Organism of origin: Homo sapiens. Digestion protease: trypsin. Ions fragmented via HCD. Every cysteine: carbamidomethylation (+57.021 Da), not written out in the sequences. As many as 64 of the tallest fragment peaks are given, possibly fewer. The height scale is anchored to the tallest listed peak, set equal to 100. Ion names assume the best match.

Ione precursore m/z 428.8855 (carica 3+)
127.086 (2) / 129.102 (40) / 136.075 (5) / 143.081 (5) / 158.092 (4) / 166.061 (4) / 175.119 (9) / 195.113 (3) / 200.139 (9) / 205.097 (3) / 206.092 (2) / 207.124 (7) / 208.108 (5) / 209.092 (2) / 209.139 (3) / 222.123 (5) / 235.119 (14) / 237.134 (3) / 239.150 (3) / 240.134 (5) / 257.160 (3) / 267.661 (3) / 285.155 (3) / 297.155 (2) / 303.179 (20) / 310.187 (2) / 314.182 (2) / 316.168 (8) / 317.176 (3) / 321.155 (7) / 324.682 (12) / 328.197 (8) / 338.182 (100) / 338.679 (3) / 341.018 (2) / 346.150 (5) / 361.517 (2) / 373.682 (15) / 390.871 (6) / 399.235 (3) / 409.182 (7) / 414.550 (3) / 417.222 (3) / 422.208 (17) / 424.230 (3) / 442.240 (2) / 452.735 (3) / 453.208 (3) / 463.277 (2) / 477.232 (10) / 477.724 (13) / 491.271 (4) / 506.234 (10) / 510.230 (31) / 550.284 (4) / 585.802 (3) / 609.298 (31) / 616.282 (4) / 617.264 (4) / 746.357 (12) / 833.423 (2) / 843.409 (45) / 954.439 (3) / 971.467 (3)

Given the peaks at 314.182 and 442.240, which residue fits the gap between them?
It works out to 128.058, which fits glutamine (Q) (residue mass 128.059).

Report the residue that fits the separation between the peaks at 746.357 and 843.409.
gap=97.052; residue=proline (P); residue mass=97.053

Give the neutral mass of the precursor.
The value is 1283.635 Da, the product of (m/z − 1.00728) and 3.

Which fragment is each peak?
* 175.119 = y1
* 338.182 = y2
* 453.208 = y3
* 510.230 = y4
* 609.298 = y5
* 746.357 = y6
* 373.682 = y6 2+
* 843.409 = y7
* 422.208 = y7 2+
* 971.467 = y8
* 550.284 = y9 2+
* 585.802 = y10 2+
* 390.871 = y10 3+
* 314.182 = b3
* 442.240 = b4
* 338.679 = b6 2+
* 321.155 = y2-NH3
* 954.439 = y8-NH3
* 477.232 = y8-H2O 2+
* 477.724 = y8-NH3 2+
* 297.155 = b3-NH3
* 424.230 = b4-H2O
* 158.092 = a2
* 200.139 = internal-AK
* 207.124 = internal-PH-CO
* 209.139 = internal-HV-CO
* 235.119 = internal-PH
* 237.134 = internal-HV
* 257.160 = internal-KQ
* 328.197 = internal-AKQ
* 409.182 = internal-HVGD
* 491.271 = internal-KQPH
* 506.234 = internal-PHVGD
* 136.075 = imm(Y)

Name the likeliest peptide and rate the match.
* [+43.0058]-AAKQPHVGDYR 99%